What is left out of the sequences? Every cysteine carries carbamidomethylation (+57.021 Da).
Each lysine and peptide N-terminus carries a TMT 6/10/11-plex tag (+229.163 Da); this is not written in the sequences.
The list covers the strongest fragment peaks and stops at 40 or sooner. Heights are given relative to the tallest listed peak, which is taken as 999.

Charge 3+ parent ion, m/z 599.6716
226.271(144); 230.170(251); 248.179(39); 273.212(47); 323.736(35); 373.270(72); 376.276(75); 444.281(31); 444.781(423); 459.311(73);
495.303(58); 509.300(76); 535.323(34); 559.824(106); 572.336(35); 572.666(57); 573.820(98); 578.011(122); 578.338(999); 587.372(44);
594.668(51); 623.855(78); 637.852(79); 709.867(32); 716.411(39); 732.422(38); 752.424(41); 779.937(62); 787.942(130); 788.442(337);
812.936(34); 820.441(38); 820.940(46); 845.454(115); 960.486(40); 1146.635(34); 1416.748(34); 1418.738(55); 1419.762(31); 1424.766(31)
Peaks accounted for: y(1) +K at 376.276, b(4)^2 at 444.781, b(5)^2 +E at 509.300, b(6) +E at 1146.635, b(6)^2 at 573.820, b(7)^2 +Q at 637.852, y(2)-64 at 459.311, y(3)-64 at 587.372, y(4)-64 at 716.411, y(5)-64 at 845.454, y(6)-64 at 960.486, precursor-64^3 at 578.338, tag ion at 230.170
Best candidate: SKVDEEQM(+15.99)K (0.99)
PTMs: oxidation on M8 | Calculated monoisotopic mass: 1795.9958 Da | Error: -1.6 ppm | Explained intensity: 56% | Bonds covered: 5 of 8 | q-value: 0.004 | From protein: X-ray repair cross-complementing protein 5 (XRCC5, P13010) | Organism: Homo sapiens | Measured neutral mass: 1795.993 Da | Residues whose order the peaks leave open: S1-D4

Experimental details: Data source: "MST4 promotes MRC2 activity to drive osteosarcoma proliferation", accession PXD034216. This one is from Homo sapiens. The sample: strain: SaOS-2; material: osteosarcoma cells; tmt mix: MST4 overexpression and empty vector control, three replicates each. The protein sample was treated with trypsin for digestion. Acquisition: HCD on Orbitrap Fusion.